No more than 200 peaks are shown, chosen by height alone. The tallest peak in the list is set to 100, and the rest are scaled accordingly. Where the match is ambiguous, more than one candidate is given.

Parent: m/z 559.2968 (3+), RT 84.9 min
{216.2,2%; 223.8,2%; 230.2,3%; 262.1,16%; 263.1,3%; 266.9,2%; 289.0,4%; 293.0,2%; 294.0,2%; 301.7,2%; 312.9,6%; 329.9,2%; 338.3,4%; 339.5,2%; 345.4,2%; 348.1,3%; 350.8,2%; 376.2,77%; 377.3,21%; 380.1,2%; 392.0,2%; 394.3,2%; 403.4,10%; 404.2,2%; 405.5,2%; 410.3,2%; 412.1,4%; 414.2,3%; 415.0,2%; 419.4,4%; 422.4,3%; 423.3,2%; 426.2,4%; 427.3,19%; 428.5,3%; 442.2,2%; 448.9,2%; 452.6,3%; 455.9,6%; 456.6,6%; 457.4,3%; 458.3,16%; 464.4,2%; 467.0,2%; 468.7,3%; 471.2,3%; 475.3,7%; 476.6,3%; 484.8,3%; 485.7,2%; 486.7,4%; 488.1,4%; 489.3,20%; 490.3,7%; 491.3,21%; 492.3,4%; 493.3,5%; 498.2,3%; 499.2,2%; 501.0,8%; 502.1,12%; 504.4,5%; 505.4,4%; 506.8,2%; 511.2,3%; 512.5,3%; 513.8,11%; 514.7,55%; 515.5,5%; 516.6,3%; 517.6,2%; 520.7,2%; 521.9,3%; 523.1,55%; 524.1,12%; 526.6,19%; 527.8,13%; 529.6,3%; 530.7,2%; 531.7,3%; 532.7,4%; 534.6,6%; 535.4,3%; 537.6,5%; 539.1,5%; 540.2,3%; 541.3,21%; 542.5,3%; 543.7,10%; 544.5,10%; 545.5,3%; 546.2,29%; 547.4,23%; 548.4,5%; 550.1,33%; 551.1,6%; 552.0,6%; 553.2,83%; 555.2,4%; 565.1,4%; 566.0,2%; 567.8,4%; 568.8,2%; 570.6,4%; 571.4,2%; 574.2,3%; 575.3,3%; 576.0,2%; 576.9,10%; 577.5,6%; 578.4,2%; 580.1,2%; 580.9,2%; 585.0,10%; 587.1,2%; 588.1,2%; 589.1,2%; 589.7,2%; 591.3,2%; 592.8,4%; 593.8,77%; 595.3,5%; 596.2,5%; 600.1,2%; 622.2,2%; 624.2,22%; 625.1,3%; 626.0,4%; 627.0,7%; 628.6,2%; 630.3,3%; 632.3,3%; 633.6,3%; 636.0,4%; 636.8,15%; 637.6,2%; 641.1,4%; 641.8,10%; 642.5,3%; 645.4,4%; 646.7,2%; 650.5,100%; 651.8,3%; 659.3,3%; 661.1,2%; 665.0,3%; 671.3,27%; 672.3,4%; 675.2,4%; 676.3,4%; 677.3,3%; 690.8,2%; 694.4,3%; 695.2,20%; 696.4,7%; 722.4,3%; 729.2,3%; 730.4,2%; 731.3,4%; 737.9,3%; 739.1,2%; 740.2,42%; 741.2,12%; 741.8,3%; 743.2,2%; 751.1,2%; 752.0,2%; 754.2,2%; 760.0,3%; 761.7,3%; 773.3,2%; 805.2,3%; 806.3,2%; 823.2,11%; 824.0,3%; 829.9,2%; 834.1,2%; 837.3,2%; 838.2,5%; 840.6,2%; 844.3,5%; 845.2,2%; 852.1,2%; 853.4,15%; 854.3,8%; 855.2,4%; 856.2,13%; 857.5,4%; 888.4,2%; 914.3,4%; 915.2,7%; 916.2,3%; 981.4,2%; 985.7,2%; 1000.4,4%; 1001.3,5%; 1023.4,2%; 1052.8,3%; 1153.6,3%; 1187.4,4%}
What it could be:
#1 (tmt)-EFSFIQATPHNR 0.98
Calculated mass: 1674.8681 Da | Precursor error: +0.3 ppm | Intensity explained: 24% | From protein: Centriolar satellite-associated tubulin polyglutamylase complex regulator 1 (Cstpp1, Q8BHR8) | Stretches of unproven order: E1-F4, N11-R12
Peak labels: 262.1 (y4++); 289.0 (y2); 426.2 (y3); 427.3 (b5++); 491.3 (b6++); 523.1 (y4); 524.1 (y4 isotope); 526.6 (b7++); 553.2 (parent-H2O+++); 624.2 (y5); 625.1 (y5 isotope); 695.2 (y6); 740.2 (b4); 741.2 (b4 isotope); 823.2 (y7); 853.4 (b5); 854.3 (b5 isotope)

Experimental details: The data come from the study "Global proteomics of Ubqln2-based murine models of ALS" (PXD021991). The study covers Homo sapiens and Mus musculus. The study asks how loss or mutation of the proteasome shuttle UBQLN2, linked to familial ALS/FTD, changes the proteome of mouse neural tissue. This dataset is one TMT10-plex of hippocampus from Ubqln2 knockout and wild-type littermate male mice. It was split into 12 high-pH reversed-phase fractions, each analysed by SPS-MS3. Sample conditions: material: hippocampus; tmt channels: Ubqln2 knockout and wild type littermates mixed; method: TMT10-plex SPS-MS3, Orbitrap Fusion; fraction: 10. Protein cleavage by trypsin. Fragmentation by CID. Fragment tolerance: 0.5 m/z.